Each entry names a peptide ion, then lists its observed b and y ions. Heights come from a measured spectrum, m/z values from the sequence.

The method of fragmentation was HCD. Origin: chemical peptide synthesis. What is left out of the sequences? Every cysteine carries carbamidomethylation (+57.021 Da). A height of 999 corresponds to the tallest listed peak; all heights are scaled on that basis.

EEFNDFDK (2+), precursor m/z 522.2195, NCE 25
#1 147.113(230) [y1]
#2 259.092(260) [b2]
#3 262.140(340) [y2]
#4 393.177(679) [y6²⁺]
#5 406.161(10) [b3]
#6 409.208(340) [y3]
#7 524.235(649) [y4]
#8 638.278(959) [y5]
#9 785.346(999) [y6]
#10 914.389(50) [y7]

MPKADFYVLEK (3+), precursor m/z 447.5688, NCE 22
#1 147.113(30) [y1]
#2 244.658(20) [y4²⁺]
#3 272.133(10) [b5²⁺]
#4 276.155(30) [y2]
#5 326.189(20) [y5²⁺]
#6 345.668(20) [b6²⁺]
#7 389.239(130) [y3]
#8 427.199(30) [b7²⁺]
#9 476.733(10) [b8²⁺]
#10 488.308(180) [y4]
#11 543.260(20) [b5]
#12 556.803(40) [y9²⁺]
#13 605.329(999) [y10²⁺]
#14 651.371(80) [y5]
#15 690.328(70) [b6]
#16 798.440(20) [y6]
#17 853.391(70) [b7]
#18 952.460(10) [b8]
#19 984.504(60) [y8]

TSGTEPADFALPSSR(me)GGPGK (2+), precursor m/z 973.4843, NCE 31
#1 189.087(20) [b2]
#2 246.108(10) [b3]
#3 301.187(20) [y3]
#4 347.156(40) [b4]
#5 415.230(10) [y5]
#6 476.199(90) [b5]
#7 594.330(30) [y12²⁺]
#8 644.289(10) [b7]
#9 651.844(30) [y13²⁺]
#10 735.889(579) [y15²⁺]
#11 759.316(50) [b8]
#12 800.410(100) [y16²⁺]
#13 850.934(20) [y17²⁺]
#14 856.464(999) [y9]
#15 879.444(70) [y18²⁺]
#16 906.384(20) [b9]
#17 922.961(40) [y19²⁺]
#18 969.548(280) [y10]
#19 977.421(50) [b10]
#20 1040.585(210) [y11]
#21 1090.505(50) [b11]
#22 1187.653(240) [y12]
#23 1302.680(110) [y13]
#24 1373.717(50) [y14]
#25 1470.770(400) [y15]

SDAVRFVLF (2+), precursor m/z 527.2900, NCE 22
#1 166.086(749) [y1]
#2 203.066(140) [b2]
#3 274.103(100) [b3]
#4 279.170(490) [y2]
#5 338.674(20) [b6²⁺]
#6 373.172(30) [b4]
#7 388.208(180) [b7²⁺]
#8 426.261(20) [y7²⁺]
#9 444.751(250) [b8²⁺]
#10 525.307(10) [y4]
#11 529.273(50) [b5]
#12 676.341(70) [b6]
#13 681.408(130) [y5]
#14 775.410(859) [b7]
#15 780.477(90) [y6]
#16 851.514(180) [y7]
#17 888.494(999) [b8]

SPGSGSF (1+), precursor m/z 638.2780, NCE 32
#1 166.086(130) [y1]
#2 185.092(500) [b2]
#3 242.114(599) [b3]
#4 253.118(230) [y2]
#5 310.140(50) [y3]
#6 329.146(559) [b4]
#7 386.167(400) [b5]
#8 397.172(80) [y4]
#9 454.193(80) [y5]
#10 473.199(260) [b6]
#11 551.246(999) [y6]

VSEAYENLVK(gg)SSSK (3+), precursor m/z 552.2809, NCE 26
#1 147.113(40) [y1]
#2 187.108(310) [b2]
#3 234.145(60) [y2]
#4 316.150(40) [b3]
#5 321.177(90) [y3]
#6 325.677(50) [y5²⁺]
#7 375.211(90) [y6²⁺]
#8 387.187(50) [b4]
#9 408.209(330) [y4]
#10 431.753(40) [y7²⁺]
#11 488.775(40) [y8²⁺]
#12 550.251(30) [b5]
#13 553.296(70) [y9²⁺]
#14 634.828(270) [y10²⁺]
#15 650.347(699) [y5]
#16 670.346(320) [y11²⁺]
#17 679.293(40) [b6]
#18 734.868(410) [y12²⁺]
#19 749.415(519) [y6]
#20 778.384(999) [y13²⁺]
#21 793.336(150) [b7]
#22 862.499(150) [y7]
#23 906.420(110) [b8]
#24 976.542(250) [y8]
#25 1005.489(20) [b9]
#26 1105.585(170) [y9]
#27 1268.648(60) [y10]
#28 1339.685(30) [y11]

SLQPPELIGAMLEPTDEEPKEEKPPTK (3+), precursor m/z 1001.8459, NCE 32
#1 147.113(40) [y1]
#2 201.123(250) [b2]
#3 248.160(20) [y2]
#4 329.182(140) [b3]
#5 345.213(150) [y3]
#6 426.235(40) [b4]
#7 442.266(999) [y4]
#8 478.774(10) [y8²⁺]
#9 527.301(240) [y9²⁺]
#10 570.361(120) [y5]
#11 656.343(90) [y11²⁺]
#12 699.404(70) [y6]
#13 765.414(50) [b7]
#14 812.907(340) [y14²⁺]
#15 828.446(70) [y7]
#16 877.428(60) [y15²⁺]
#17 933.970(50) [y16²⁺]
#18 956.541(50) [y8]
#19 999.490(60) [y17²⁺]
#20 1006.557(20) [b10]
#21 1035.009(20) [y18²⁺]
#22 1053.594(310) [y9]
#23 1063.520(140) [y19²⁺]
#24 1120.062(60) [y20²⁺]
#25 1182.636(50) [y10]
#26 1281.636(30) [b23²⁺]
#27 1289.651(40) [y23²⁺]
#28 1311.679(60) [y11]
#29 1338.178(110) [y24²⁺]
#30 1426.706(30) [y12]
#31 1527.754(20) [y13]
#32 1624.807(220) [y14]

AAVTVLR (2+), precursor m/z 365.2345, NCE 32
#1 143.081(240) [b2]
#2 175.119(450) [y1]
#3 242.150(20) [b3]
#4 288.203(130) [y2]
#5 387.271(260) [y3]
#6 488.319(999) [y4]
#7 587.388(490) [y5]
#8 658.425(110) [y6]

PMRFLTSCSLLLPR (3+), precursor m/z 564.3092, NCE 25
#1 175.119(50) [y1]
#2 249.674(10) [y4²⁺]
#3 272.172(260) [y2]
#4 306.216(30) [y5²⁺]
#5 323.181(40) [b5²⁺]
#6 349.732(20) [y6²⁺]
#7 373.705(100) [b6²⁺]
#8 385.202(30) [b3]
#9 385.256(500) [y3]
#10 417.221(60) [b7²⁺]
#11 429.747(100) [y7²⁺]
#12 473.263(10) [y8²⁺]
#13 497.236(110) [b8²⁺]
#14 498.340(999) [y4]
#15 523.787(10) [y9²⁺]
#16 540.752(260) [b9²⁺]
#17 597.294(190) [b10²⁺]
#18 611.424(340) [y5]
#19 645.354(100) [b5]
#20 653.836(160) [b11²⁺]
#21 698.456(480) [y6]
#22 710.378(40) [b12²⁺]
#23 731.914(80) [y12²⁺]
#24 746.402(110) [b6]
#25 797.434(90) [y13²⁺]
#26 833.434(130) [b7]
#27 858.487(130) [y7]
#28 945.519(80) [y8]
#29 993.464(60) [b8]
#30 1046.566(10) [y9]
#31 1080.496(110) [b9]
#32 1193.581(60) [b10]
#33 1306.665(10) [b11]

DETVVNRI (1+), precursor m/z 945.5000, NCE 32
#1 245.077(140) [b2]
#2 288.203(70) [y2]
#3 346.124(539) [b3]
#4 402.246(70) [y3]
#5 445.193(320) [b4]
#6 544.261(80) [b5]
#7 701.430(480) [y6]
#8 814.405(290) [b7]
#9 830.473(999) [y7]

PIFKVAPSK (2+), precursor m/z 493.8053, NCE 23
#1 147.113(90) [y1]
#2 211.144(380) [b2]
#3 234.145(30) [y2]
#4 331.198(130) [y3]
#5 358.213(80) [b3]
#6 377.237(20) [b7²⁺]
#7 388.737(80) [y7²⁺]
#8 402.235(100) [y4]
#9 420.753(20) [b8²⁺]
#10 445.279(120) [y8²⁺]
#11 486.307(60) [b4]
#12 501.303(140) [y5]
#13 585.376(50) [b5]
#14 629.398(140) [y6]
#15 656.413(150) [b6]
#16 753.466(20) [b7]
#17 776.466(999) [y7]
#18 840.498(110) [b8]
#19 889.551(130) [y8]

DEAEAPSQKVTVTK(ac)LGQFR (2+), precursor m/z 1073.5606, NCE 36
#1 175.119(60) [y1]
#2 245.077(879) [b2]
#3 316.114(509) [b3]
#4 322.187(60) [y2]
#5 445.157(250) [b4]
#6 507.267(190) [y4]
#7 620.352(180) [y5]
#8 790.457(80) [y6]
#9 815.967(170) [y14²⁺]
#10 891.505(450) [y7]
#11 990.573(340) [y8]
#12 1091.621(999) [y9]
#13 1190.689(869) [y10]
#14 1318.784(340) [y11]
#15 1446.843(70) [y12]
#16 1533.875(70) [y13]
#17 1630.927(579) [y14]